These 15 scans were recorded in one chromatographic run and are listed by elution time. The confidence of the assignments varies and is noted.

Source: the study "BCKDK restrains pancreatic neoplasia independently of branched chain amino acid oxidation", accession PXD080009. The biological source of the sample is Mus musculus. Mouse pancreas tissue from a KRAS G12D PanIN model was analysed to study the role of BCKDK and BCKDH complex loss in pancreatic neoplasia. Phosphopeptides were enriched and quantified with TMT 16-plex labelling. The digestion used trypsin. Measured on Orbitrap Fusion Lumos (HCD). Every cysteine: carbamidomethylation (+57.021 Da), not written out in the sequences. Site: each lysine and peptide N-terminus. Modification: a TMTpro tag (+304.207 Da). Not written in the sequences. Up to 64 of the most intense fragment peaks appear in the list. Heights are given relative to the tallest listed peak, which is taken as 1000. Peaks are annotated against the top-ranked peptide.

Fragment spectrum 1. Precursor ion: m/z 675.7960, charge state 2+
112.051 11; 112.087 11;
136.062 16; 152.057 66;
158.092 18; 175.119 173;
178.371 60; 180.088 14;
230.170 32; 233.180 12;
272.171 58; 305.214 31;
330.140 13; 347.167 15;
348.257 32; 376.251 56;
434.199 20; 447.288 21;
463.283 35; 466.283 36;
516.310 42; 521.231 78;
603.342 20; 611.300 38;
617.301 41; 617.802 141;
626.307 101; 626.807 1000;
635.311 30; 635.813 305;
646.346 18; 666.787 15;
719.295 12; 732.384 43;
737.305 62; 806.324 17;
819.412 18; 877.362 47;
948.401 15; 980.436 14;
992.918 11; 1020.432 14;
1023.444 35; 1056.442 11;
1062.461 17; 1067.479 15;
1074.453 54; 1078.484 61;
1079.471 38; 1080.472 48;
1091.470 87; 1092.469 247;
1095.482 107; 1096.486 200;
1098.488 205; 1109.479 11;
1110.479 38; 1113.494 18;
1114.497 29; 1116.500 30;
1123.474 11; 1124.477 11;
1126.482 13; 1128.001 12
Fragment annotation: 112.09 [imm(R-17)] | 158.09 [y1-17] | 175.12 [y1] | 305.21 [cleaved tag] | 330.14 [y3-17] | 347.17 [y3] | 348.26 [a1] | 376.25 [b1] | 434.20 [y4] | 447.29 [b2] | 516.31 [b3-98] | 521.23 [y5] | 603.34 [b4-98] | 626.81 [precursor-98^2] | 666.79 [precursor-18^2] | 719.30 [y7-18] | 732.38 [b5-98] | 737.31 [y7] | 806.32 [y8-98] | 819.41 [b6-98] | 877.36 [y9-98]
Proposed peptide: AAS(+79.97)SESSGDR 0.98

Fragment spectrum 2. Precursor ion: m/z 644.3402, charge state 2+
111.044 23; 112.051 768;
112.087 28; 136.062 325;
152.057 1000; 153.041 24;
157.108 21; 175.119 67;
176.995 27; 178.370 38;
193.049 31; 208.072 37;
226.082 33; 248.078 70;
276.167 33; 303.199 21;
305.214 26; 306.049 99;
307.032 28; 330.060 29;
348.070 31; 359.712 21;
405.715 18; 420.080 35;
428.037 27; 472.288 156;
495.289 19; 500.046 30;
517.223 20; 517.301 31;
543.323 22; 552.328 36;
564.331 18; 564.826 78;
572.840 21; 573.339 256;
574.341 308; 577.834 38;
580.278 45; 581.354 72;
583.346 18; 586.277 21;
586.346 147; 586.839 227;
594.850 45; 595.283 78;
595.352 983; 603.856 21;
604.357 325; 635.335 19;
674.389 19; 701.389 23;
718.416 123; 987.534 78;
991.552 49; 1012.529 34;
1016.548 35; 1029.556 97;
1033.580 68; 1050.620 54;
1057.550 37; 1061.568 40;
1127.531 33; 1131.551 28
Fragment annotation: 112.09 [imm(R-17)] | 157.11 [y1-18] | 175.12 [y1] | 276.17 [y2] | 305.21 [cleaved tag] | 359.71 [b4-98^2] | 472.29 [y4] | 595.35 [precursor-98^2] | 635.34 [precursor-18^2] | 718.42 [b4-98] | 1012.53 [b6]
Proposed peptide: SRTS(+79.97)PVTR 0.65; S(+79.97)RTSPVTR 0.20
Same sequence; the site is what is uncertain.

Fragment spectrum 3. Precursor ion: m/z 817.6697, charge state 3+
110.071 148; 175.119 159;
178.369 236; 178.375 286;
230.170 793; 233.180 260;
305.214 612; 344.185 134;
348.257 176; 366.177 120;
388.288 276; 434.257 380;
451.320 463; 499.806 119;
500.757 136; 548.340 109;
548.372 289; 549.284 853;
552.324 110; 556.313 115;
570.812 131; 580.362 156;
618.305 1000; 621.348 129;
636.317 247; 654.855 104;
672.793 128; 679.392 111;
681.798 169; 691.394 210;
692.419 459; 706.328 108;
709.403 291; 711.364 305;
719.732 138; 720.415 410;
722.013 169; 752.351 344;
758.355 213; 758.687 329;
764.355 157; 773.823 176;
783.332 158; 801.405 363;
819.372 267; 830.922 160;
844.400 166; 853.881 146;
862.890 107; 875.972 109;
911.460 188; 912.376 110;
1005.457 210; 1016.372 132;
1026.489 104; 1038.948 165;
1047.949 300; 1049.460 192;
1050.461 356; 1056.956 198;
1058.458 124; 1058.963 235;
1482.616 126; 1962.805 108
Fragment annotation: 305.21 [cleaved tag] | 434.26 [b1] | 451.32 [y1] | 500.76 [b6-98^2] | 549.28 [b2] | 580.36 [y2] | 618.31 [b3-98] | 691.39 [y3-18] | 706.33 [y9-98^2] | 709.40 [y3] | 819.37 [y11-98^2] | 844.40 [b5-98] | 911.46 [y5] | 1026.49 [y6]
Proposed peptide: EDS(+79.97)PERCS(+79.97)DSDEEK 0.95

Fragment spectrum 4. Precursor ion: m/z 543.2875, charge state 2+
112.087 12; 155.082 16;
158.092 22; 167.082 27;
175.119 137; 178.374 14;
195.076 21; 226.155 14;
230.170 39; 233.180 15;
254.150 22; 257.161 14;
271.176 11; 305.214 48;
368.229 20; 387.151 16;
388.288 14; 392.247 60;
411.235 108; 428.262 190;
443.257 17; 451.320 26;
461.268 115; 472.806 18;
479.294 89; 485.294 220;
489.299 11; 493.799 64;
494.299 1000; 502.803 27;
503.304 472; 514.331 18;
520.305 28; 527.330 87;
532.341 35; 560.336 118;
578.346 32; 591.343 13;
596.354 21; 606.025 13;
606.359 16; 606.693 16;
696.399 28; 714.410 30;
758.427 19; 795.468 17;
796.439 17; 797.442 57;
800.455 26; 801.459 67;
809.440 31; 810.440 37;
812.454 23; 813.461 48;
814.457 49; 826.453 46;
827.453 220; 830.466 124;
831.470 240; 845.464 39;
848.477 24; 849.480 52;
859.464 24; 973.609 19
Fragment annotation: 112.09 [imm(R-17)] | 155.08 [internal PG] | 158.09 [y1-17] | 175.12 [y1] | 254.15 [internal VPG] | 257.16 [y2-17] | 305.21 [cleaved tag] | 392.25 [b1] | 411.24 [y4-17] | 428.26 [y4] | 461.27 [b2-98] | 494.30 [precursor-98^2] | 527.33 [y5] | 560.34 [b3-98] | 596.35 [y6-98] | 714.41 [b5-98]
Proposed peptide: SS(+79.97)VPGVR 0.98

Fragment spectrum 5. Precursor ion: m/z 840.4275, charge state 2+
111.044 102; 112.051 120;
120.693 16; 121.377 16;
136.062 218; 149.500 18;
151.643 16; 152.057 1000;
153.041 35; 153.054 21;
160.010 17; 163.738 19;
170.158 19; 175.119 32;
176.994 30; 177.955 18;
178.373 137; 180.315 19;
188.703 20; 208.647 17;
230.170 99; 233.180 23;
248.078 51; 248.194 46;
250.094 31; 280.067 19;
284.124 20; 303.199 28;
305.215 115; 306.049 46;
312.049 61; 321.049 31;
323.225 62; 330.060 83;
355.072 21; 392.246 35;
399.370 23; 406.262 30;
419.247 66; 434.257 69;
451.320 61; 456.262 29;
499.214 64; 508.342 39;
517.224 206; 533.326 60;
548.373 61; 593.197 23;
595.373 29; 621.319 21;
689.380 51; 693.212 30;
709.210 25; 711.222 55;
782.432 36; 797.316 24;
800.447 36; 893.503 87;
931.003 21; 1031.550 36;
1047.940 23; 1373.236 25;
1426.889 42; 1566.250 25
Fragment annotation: 305.22 [cleaved tag] | 406.26 [a1] | 434.26 [b1] | 451.32 [y1] | 508.34 [y2] | 533.33 [b2] | 595.37 [y3] | 689.38 [b4-98] | 893.50 [y7]
Proposed peptide: EVSS(+79.97)PGGSSGK 0.70; EVS(+79.97)SPGGSSGK 0.20
Same sequence; the site is what is uncertain.

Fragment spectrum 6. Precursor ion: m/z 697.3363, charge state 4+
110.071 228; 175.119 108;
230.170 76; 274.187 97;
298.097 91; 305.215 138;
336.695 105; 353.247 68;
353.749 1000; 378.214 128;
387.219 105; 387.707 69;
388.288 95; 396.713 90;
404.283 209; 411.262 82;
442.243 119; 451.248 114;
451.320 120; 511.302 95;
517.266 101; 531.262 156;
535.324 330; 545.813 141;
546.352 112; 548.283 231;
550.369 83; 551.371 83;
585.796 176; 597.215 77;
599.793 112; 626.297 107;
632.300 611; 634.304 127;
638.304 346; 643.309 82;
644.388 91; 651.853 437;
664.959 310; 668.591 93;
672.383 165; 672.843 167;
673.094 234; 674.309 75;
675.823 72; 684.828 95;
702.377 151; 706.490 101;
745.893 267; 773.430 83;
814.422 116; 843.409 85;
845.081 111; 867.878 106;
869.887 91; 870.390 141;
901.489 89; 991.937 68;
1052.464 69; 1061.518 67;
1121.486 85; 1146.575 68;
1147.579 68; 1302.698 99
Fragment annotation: 110.07 [imm(H)] | 298.10 [internal CH] | 305.22 [cleaved tag] | 336.70 [b3^2] | 353.75 [y3^2] | 378.21 [b4-18^2] | 387.22 [b4^2] | 404.28 [b1] | 411.26 [y4^2] | 442.24 [b5-18^2] | 451.25 [b5^2] | 451.32 [y1] | 511.30 [y6^2] | 531.26 [b6^2] | 535.32 [b2] | 545.81 [y7-98^2] | 585.80 [y7-18^2] | 599.79 [b7^2] | 634.30 [b8-18^2] | 643.31 [b8^2] | 644.39 [a3] | 651.85 [y9-98^2] | 672.38 [b3] | 672.84 [precursor-98^4] | 673.09 [precursor-98^4 isotope] | 684.83 [b9-18^2] | 702.38 [y10-98^2] | 706.49 [y3] | 745.89 [y11-98^2] | 773.43 [b4] | 814.42 [y12-98^2] | 901.49 [b5] | 991.94 [b15-98^2] | 1061.52 [b6] | 1302.70 [y9-98]
Proposed peptide: VMHTQCHSTPDS(+79.97)AEDVRK 0.95

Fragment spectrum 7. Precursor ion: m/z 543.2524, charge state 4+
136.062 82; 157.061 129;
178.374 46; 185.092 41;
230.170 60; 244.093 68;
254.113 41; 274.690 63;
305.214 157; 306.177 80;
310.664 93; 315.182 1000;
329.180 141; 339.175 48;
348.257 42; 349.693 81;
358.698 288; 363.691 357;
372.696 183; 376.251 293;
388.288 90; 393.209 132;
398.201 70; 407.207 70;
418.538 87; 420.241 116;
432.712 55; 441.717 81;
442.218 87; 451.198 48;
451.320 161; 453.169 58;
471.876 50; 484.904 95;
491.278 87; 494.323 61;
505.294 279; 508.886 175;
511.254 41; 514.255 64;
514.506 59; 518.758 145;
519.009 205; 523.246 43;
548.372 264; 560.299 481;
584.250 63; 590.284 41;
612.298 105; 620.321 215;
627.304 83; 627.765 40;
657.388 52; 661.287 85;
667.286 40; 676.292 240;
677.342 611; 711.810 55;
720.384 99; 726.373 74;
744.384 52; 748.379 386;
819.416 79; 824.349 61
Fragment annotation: 305.21 [cleaved tag] | 420.24 [b1] | 667.29 [y12-18^2] | 676.29 [y12^2] | 677.34 [b3] | 711.81 [y13^2] | 720.38 [a4] | 748.38 [b4] | 819.42 [b5]
Proposed peptide: DEQAASDPM(+15.99)DQETAVSR 0.90

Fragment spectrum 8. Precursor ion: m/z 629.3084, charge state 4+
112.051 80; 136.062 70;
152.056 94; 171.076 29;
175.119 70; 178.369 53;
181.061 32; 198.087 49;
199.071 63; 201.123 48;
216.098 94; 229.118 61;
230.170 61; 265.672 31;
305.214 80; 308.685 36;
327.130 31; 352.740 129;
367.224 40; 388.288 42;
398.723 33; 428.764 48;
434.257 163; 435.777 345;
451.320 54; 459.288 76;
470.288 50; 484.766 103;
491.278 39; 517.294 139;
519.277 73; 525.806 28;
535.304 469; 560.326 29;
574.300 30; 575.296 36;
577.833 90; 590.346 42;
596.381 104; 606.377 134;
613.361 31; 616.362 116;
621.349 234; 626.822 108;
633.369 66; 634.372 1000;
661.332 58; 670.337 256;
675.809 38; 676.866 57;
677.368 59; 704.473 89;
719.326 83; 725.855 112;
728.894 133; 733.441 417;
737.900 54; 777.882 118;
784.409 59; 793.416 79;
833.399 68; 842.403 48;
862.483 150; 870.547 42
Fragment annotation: 175.12 [y1] | 198.09 [internal SQ-18] | 201.12 [internal TV] | 216.10 [internal SQ] | 229.12 [internal VE] | 305.21 [cleaved tag] | 352.74 [y3^2] | 434.26 [b1] | 435.78 [y5-98^2] | 484.77 [y5^2] | 517.29 [b2-18] | 519.28 [y6-98^2] | 535.30 [b2] | 606.38 [a3] | 616.36 [b3-18] | 626.82 [y8-98^2] | 634.37 [b3] | 670.34 [y9-98^2] | 675.81 [y8^2] | 704.47 [y3] | 719.33 [y9^2] | 733.44 [b4] | 777.88 [y11-98^2] | 842.40 [y12-98^2] | 862.48 [b5] | 870.55 [y5-98]
Proposed peptide: ETVVESQSSQS(+79.97)PS(+79.97)PKR 0.98

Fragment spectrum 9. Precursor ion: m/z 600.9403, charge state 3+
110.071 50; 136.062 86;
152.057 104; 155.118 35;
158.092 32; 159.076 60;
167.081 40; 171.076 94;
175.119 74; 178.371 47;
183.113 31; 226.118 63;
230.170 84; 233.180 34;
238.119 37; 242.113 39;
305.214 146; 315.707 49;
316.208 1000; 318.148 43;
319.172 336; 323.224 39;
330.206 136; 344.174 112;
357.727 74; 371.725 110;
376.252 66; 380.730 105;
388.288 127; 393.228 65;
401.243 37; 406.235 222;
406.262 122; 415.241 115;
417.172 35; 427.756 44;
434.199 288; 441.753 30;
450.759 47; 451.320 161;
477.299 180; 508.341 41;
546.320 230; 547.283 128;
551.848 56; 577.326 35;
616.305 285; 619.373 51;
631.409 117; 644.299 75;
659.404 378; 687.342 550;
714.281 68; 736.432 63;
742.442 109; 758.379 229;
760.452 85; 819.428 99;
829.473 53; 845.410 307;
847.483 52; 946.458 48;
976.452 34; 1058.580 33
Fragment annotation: 158.09 [y1-17] | 159.08 [internal SA] | 175.12 [y1] | 305.21 [cleaved tag] | 319.17 [y3] | 344.17 [y7-98^2] | 406.26 [b1] | 417.17 [y4-17] | 434.20 [y4] | 477.30 [b2] | 546.32 [b3-98] | 547.28 [y5] | 616.31 [a3] | 644.30 [b3] | 659.40 [b4-98] | 687.34 [y7-98] | 714.28 [y6] | 758.38 [y8-98] | 760.45 [b5-98] | 845.41 [y9-98] | 847.48 [b6-98] | 946.46 [y10-98]
Proposed peptide: TAS(+79.97)LTSAAS(+79.97)IDGSR 0.99

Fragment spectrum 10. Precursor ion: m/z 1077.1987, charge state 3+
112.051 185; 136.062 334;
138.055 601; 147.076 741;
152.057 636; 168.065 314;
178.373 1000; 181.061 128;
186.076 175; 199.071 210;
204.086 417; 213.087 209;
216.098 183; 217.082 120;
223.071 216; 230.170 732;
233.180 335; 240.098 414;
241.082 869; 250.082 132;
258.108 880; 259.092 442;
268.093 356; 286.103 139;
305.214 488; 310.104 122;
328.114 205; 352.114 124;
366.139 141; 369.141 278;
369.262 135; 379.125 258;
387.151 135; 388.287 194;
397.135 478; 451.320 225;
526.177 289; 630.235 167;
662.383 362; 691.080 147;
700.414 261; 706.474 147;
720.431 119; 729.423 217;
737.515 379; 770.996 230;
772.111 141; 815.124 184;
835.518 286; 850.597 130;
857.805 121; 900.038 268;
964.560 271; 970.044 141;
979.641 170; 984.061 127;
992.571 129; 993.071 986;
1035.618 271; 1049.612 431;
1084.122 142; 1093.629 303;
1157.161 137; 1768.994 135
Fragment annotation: 147.08 [y1] | 258.11 [y2-18] | 259.09 [y2-17] | 305.21 [cleaved tag] | 369.26 [b1^2] | 387.15 [y3-18] | 706.47 [b4^2] | 737.52 [b1] | 771.00 [b5^2] | 835.52 [b6^2] | 850.60 [b2] | 900.04 [b7^2] | 964.56 [b8^2] | 979.64 [b3] | 984.06 [b9-18^2] | 993.07 [b9^2] | 1049.61 [b10^2] | 1084.12 [b11-18^2] | 1157.16 [b12^2]
Proposed peptide: KLEKEEEEGISQES(+79.97)SEEEQ 0.50; KLEKEEEEGISQESS(+79.97)EEEQ 0.35; KLEKEEEEGIS(+79.97)QESSEEEQ 0.15
Same sequence; the site is what is uncertain.

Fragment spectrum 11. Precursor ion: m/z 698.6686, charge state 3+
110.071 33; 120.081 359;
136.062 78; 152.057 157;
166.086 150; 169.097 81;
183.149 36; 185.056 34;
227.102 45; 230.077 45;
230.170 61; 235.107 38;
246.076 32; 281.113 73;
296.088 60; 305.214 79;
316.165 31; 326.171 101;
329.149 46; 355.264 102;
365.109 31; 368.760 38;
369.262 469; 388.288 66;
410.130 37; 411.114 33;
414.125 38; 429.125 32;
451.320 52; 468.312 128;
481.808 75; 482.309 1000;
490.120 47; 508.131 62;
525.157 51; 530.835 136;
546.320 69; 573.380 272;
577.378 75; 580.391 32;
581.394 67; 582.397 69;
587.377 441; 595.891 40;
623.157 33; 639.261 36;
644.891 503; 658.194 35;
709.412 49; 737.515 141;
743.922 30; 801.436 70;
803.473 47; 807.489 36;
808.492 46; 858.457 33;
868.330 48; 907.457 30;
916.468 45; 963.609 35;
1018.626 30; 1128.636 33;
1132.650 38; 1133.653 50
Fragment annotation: 120.08 [imm(F)] | 166.09 [y1] | 227.10 [internal PE] | 230.08 [internal DN] | 281.11 [y2] | 305.21 [cleaved tag] | 326.17 [internal PLD] | 369.26 [b1^2] | 482.31 [b3^2] | 525.16 [internal LDES(+79.97)] | 530.84 [b4^2] | 587.38 [b5^2] | 644.89 [b6^2] | 709.41 [b7^2] | 737.52 [b1] | 743.92 [b8-98^2] | 801.44 [b9-98^2] | 858.46 [b10-98^2] | 963.61 [b3]
Proposed peptide: KPEPLDES(+79.97)DNDF 0.99

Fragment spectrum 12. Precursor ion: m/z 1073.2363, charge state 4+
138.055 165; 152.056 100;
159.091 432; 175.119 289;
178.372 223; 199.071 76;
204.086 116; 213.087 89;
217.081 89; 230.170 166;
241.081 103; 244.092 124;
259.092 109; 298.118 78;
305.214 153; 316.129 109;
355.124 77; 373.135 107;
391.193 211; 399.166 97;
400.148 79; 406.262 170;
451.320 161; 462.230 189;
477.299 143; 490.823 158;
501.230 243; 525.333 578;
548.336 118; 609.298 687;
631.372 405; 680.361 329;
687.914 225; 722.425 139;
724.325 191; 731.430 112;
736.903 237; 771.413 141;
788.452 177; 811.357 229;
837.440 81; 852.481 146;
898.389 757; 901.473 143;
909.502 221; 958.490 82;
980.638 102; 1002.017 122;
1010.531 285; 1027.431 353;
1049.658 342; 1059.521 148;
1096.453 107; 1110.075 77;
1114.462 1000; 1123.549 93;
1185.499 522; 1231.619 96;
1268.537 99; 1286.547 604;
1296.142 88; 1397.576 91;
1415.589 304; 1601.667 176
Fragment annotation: 159.09 [imm(W)] | 175.12 [y1] | 199.07 [internal SE-18] | 213.09 [internal PD] | 217.08 [internal SE] | 241.08 [internal EE-18] | 244.09 [internal DQ] | 259.09 [internal EE] | 298.12 [internal EW-18] | 305.21 [cleaved tag] | 316.13 [internal EW] | 355.12 [internal NEE-18] | 373.14 [internal NEE] | 391.19 [y3] | 406.26 [b1] | 462.23 [y4] | 477.30 [b2] | 490.82 [b4^2] | 525.33 [b5-98^2] | 548.34 [b3] | 609.30 [y5] | 631.37 [b7-98^2] | 680.36 [b7^2] | 687.91 [b8-98^2] | 724.33 [y6] | 731.43 [b9-98^2] | 736.90 [b8^2] | 771.41 [b9-18^2] | 788.45 [b10-98^2] | 811.36 [y7] | 837.44 [b10^2] | 852.48 [b11-98^2] | 898.39 [y8] | 901.47 [b11^2] | 909.50 [b12-98^2] | 958.49 [b12^2] | 980.64 [b4] | 1010.53 [b14-98^2] | 1027.43 [y9] | 1049.66 [b5-98] | 1059.52 [b14^2] | 1096.45 [y10-18] | 1110.08 [b16-98^2] | 1114.46 [y10] | 1123.55 [b15^2] | 1185.50 [y11] | 1231.62 [b18-98^2] | 1268.54 [y12-18] | 1286.55 [y12] | 1296.14 [b19-98^2] | 1397.58 [y13-18] | 1415.59 [y13] | 1601.67 [y14]
Proposed peptide: TAAKS(+79.97)PDLSNQNSDQANEEWETASESSDFASER 0.99

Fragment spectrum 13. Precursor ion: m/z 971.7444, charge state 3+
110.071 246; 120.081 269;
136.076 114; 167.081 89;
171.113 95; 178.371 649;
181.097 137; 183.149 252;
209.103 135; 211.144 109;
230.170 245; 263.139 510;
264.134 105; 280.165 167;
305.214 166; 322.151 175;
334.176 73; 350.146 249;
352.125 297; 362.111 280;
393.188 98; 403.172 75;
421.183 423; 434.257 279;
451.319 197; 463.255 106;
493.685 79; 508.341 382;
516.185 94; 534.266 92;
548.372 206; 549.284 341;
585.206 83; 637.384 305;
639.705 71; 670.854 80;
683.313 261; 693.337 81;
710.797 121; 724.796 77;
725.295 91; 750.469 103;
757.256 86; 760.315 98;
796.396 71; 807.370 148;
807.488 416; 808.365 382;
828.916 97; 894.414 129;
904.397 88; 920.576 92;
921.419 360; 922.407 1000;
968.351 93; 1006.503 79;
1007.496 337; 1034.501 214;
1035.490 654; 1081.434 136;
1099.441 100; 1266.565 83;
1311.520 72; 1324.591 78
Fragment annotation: 110.07 [imm(H)] | 120.08 [imm(F)] | 263.14 [y2] | 305.21 [cleaved tag] | 334.18 [y3] | 350.15 [internal PDH] | 362.11 [internal PPS(+79.97)] | 421.18 [internal PDHA] | 434.26 [b1] | 516.19 [internal PPS(+79.97)PG] | 683.31 [y6] | 796.40 [y7] | 807.37 [b5] | 904.40 [b6-17] | 921.42 [b6] | 1006.50 [a7] | 1007.50 [y9-98] | 1034.50 [b7] | 1266.57 [y12-98]
Proposed peptide: ENGSDNLPPS(+79.97)PGSGDQT(+79.97)LPDHAPF 0.55; ENGSDNLPPS(+79.97)PGS(+79.97)GDQTLPDHAPF 0.30
Same sequence; the site is what is uncertain.

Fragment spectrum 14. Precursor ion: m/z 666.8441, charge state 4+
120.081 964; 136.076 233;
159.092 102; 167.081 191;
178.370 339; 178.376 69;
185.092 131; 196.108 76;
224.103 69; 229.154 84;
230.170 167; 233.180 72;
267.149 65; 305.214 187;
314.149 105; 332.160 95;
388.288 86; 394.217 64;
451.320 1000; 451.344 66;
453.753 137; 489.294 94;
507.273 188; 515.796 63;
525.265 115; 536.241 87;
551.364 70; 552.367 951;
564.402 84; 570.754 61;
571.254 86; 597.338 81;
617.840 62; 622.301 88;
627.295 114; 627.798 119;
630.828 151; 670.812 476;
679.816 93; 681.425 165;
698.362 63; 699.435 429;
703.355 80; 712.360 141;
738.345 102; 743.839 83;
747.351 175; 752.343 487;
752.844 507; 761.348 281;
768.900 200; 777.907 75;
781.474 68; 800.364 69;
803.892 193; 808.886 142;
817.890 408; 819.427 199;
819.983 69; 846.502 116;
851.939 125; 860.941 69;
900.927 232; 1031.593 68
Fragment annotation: 120.08 [imm(F)] | 136.08 [imm(Y)] | 167.08 [internal PS-18] | 185.09 [internal PS] | 305.21 [cleaved tag] | 314.15 [internal PSF-18] | 332.16 [internal PSF] | 451.32 [y1] | 507.27 [b2] | 515.80 [y6^2] | 536.24 [b7^2] | 552.37 [y2] | 570.75 [b8-18^2] | 571.25 [b8-18^2 isotope] | 627.30 [b9-18^2] | 627.80 [b9-18^2 isotope] | 630.83 [b10-98^2] | 670.81 [b10-18^2] | 679.82 [b10^2] | 681.43 [y3-18] | 699.44 [y3] | 712.36 [b11-98^2] | 752.34 [b11-18^2] | 752.84 [b11-18^2 isotope] | 761.35 [b11^2] | 768.90 [b12-98^2] | 808.89 [b12-18^2] | 817.89 [b12^2] | 819.43 [b5-98] | 846.50 [y4] | 860.94 [b14-98^2] | 900.93 [b14-18^2]
Proposed peptide: SDSRS(+79.97)PGSISYLPSFFTK 0.70; SDS(+79.97)RSPGSISYLPSFFTK 0.20
Same sequence; the site is what is uncertain.

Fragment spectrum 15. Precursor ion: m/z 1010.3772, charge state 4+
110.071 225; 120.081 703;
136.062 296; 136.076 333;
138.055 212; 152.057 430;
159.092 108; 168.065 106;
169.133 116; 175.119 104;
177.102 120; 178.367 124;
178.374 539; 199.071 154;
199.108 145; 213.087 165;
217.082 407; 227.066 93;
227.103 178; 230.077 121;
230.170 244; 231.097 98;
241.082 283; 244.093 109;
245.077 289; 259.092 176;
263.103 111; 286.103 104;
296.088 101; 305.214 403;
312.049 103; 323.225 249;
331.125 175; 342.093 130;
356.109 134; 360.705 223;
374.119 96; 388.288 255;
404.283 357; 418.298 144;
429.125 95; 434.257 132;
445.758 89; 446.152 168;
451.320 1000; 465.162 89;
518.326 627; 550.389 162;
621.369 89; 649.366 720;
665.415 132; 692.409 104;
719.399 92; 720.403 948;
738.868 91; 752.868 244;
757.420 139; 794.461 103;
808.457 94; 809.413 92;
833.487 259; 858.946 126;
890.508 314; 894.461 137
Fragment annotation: 110.07 [imm(H)] | 120.08 [imm(F)] | 217.08 [y2-98] | 305.21 [cleaved tag] | 331.13 [y3-98] | 404.28 [b1] | 446.15 [y4-98] | 518.33 [b2] | 621.37 [a3] | 649.37 [b3] | 692.41 [a4] | 720.40 [b4] | 833.49 [b5] | 890.51 [b6]
Proposed peptide: VNMALGFS(+79.97)DFDLSEGDDDDHDGDDAENDVDNS(+79.97)E 0.65; VNMALGFSDFDLS(+79.97)EGDDDDHDGDDAENDVDNS(+79.97)E 0.25
Same sequence; the site is what is uncertain.